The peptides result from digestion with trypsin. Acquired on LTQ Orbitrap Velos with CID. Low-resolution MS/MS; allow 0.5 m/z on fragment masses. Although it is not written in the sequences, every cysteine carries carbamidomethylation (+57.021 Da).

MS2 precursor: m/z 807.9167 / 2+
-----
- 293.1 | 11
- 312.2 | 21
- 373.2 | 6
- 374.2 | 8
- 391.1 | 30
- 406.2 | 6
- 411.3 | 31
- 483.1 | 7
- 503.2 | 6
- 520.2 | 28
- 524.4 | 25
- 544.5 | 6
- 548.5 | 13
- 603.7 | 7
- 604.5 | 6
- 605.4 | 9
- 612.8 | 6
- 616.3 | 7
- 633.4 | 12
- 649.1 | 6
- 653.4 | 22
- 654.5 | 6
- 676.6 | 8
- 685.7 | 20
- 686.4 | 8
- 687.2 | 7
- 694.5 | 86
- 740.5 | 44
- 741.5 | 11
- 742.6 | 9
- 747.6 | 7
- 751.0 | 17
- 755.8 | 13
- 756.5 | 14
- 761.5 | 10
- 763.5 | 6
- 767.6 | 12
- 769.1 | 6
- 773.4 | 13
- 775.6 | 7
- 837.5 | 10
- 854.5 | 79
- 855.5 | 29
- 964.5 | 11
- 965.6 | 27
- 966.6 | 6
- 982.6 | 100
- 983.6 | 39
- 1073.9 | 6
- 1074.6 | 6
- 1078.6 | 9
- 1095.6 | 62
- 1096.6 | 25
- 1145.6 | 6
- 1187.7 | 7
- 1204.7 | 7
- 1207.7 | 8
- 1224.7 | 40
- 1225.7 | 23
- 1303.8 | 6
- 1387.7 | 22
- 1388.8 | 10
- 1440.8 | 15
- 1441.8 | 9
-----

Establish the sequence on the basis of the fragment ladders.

Precursor neutral mass is 1613.819 Da (m/z 807.9167, charge state 2+).

y-ion series, C-terminus onward, starting at 19.018 (water plus a proton):
y2 312.2: +293.2 = a gap that fits H + R (order open)
y3 411.3: +99.1 = V
y4 524.4: +113.1 = L/I
y5 653.4: +129.0 = E
y6 740.5: +87.1 = S
y7 854.5: +114.0 = N
y8 982.6: +128.1 = K/Q
y9 1095.6: +113.0 = L/I
y10 1224.7: +129.1 = E
y11 1387.7: +163.0 = Y
Subtract the last y ion from the whole peptide (MH+): 227.1 = a gap that fits A + R, or K/Q + V, or L/I + N (order open)

The b ladder begins at 1.007 (a proton) and is read from the N-terminus:
b 391.1: +390.1 = a gap of unknown composition
b 520.2: +129.1 = E
b 633.4: +113.2 = L/I
b 761.5: +128.1 = K/Q
b 1204.7: +443.2 = a gap of unknown composition
b 1303.8: +99.1 = V
b 1440.8: +137.0 = H
Step from the last b ion to MH+ less water: 156.0 = R

These singly charged ions give only part of the sequence: [227.1 Da]YEL(K/Q)NSELVHR. Any L could be I.

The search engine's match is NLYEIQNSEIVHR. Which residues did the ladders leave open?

227.1 Da is NL, whose residues add up to 227.127.
Total: 1613.816 Da calculated, 1613.819 Da from the precursor.

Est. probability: 99%
Identified fragments:
y2: 312.2
b3-H2O: 373.2
b3-NH3: 374.2
b3: 391.1
y3: 411.3
b4-NH3: 503.2
b4: 520.2
y4: 524.4
y9++: 548.5
a5: 605.4
y10++: 612.8
b5-NH3: 616.3
b5: 633.4
y5: 653.4
y5 isotope: 654.5
y11++: 694.5
y6: 740.5
y6 isotope: 741.5
y12++: 751.0
b6: 761.5
y7-NH3: 837.5
y7: 854.5
y7 isotope: 855.5
y8-H2O: 964.5
y8-NH3: 965.6
y8-NH3 isotope: 966.6
y8: 982.6
y8 isotope: 983.6
b9-NH3: 1074.6
y9-NH3: 1078.6
y9: 1095.6
y9 isotope: 1096.6
b10-NH3: 1187.7
b10: 1204.7
y10-NH3: 1207.7
y10: 1224.7
y10 isotope: 1225.7
b11: 1303.8
y11: 1387.7
y11 isotope: 1388.8
b12: 1440.8
b12 isotope: 1441.8